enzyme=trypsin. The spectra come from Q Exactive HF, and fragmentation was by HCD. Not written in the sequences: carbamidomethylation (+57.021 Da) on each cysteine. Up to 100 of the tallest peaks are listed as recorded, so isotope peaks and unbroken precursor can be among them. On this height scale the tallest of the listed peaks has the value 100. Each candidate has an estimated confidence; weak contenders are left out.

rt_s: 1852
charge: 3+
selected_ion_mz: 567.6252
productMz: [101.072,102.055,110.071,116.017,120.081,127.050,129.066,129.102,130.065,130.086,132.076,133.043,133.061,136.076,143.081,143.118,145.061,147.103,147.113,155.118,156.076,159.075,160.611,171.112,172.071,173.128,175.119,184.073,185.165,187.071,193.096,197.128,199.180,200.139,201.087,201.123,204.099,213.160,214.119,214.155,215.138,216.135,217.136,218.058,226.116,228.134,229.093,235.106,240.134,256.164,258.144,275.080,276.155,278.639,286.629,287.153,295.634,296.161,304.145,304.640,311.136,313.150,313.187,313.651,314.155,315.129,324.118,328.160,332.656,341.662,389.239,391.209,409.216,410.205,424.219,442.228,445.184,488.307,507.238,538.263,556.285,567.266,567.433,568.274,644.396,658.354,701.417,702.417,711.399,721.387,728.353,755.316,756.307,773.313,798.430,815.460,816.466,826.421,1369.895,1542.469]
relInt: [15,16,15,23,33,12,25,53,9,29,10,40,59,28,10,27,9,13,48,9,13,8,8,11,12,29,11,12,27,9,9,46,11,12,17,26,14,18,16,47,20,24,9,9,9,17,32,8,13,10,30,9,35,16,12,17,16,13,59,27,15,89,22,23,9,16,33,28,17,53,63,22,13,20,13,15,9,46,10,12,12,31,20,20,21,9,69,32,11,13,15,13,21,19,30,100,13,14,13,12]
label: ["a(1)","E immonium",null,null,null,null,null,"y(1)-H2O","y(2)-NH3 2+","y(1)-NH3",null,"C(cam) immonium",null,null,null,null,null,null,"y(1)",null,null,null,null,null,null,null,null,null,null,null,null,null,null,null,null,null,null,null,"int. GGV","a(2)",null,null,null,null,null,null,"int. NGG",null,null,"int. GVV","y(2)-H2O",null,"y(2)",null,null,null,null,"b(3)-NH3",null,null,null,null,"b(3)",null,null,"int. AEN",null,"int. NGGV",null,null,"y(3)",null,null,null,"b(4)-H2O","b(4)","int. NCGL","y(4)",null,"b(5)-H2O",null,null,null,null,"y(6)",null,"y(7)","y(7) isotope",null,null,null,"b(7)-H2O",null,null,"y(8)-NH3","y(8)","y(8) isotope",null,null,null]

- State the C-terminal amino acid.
  That is lysine (K).

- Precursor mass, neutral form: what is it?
  Neutral mass = 3 × (m/z − 1.00728) = 1699.854 Da.

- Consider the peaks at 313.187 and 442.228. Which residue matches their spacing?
  The residue mass of glutamate (E) is 129.043, which matches the gap of 129.041.

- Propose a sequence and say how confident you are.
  {"QIAENCGLNGGVVLEK": "99%"}